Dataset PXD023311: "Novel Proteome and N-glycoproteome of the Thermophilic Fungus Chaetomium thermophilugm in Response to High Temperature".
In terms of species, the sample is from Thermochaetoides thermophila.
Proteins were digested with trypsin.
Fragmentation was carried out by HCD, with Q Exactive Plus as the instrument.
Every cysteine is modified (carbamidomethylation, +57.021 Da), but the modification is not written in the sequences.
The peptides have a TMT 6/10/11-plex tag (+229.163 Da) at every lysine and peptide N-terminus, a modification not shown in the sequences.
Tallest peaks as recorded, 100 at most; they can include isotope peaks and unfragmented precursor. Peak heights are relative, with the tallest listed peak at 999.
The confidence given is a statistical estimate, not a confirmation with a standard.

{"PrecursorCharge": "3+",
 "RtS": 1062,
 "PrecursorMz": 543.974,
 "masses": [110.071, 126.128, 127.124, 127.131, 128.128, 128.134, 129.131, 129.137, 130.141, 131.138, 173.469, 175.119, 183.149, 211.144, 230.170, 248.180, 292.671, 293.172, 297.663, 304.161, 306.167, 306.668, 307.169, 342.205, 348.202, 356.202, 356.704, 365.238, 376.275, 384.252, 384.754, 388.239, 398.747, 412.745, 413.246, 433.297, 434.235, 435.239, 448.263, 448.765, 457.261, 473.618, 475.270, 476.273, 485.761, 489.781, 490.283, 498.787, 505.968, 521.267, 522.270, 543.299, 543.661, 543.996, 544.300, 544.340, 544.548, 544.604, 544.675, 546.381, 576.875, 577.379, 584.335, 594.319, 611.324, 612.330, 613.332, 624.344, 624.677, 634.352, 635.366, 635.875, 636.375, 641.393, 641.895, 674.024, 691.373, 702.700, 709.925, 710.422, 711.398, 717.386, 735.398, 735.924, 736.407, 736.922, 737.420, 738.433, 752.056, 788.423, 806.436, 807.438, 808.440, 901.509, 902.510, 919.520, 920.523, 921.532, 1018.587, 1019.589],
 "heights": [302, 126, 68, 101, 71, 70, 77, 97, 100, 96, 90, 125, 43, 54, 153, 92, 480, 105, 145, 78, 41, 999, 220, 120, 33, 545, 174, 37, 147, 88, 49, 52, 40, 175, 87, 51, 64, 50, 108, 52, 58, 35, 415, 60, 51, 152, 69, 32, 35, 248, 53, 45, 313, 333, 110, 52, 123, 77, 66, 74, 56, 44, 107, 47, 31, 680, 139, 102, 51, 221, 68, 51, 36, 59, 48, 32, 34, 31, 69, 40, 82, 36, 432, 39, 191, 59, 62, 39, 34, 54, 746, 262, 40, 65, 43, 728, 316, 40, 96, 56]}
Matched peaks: 175.119 y1 | 434.235 y4 | 521.267 y5 | 634.352 y6 | 735.398 y7 | 806.436 y8 | 919.520 y9 | 1018.587 y10 | 388.239 b2 | 475.270 b3 | 612.330 b4 | 306.668 b4++ | 711.398 b5 | 356.202 b5++ | 412.745 b6++ | 448.263 b7++ | 498.787 b8++ | 717.386 y7-H2O | 788.423 y8-H2O | 901.509 y9-H2O | 457.261 b3-H2O | 594.319 b4-H2O | 297.663 b4-H2O++ | 489.781 b8-H2O++ | 584.335 a4 | 110.071 Imm-H | 230.170 whole tag | 126.128 reporter | 127.124 reporter | 127.131 reporter | 128.128 reporter | 128.134 reporter | 129.131 reporter | 129.137 reporter | 130.141 reporter | 131.138 reporter | 307.169 b4++ isotope | 356.704 b5++ isotope | 413.246 b6++ isotope | 448.765 b7++ isotope | 476.273 b3 isotope | 490.283 b8-H2O++ isotope | 522.270 y5 isotope | 613.332 b4 isotope | 736.407 y7 isotope | 807.438 y8 isotope | 808.440 y8 2nd isotope | 902.510 y9-H2O isotope | 920.523 y9 isotope | 921.532 y9 2nd isotope | 1019.589 y10 isotope
Plausible peptides:
#1 SASHVLATLSTSAR 99%
Mods: only the fixed ones
Monoisotopic mass: 1628.9049 Da
Matched intensity: 71%
Bond coverage: 10 of 13
Protein match: glutamate-5-semialdehyde dehydrogenase (CTHT_0051500, G0SDE5)
Protein positions: 17-30
Observed mass: 1628.900 Da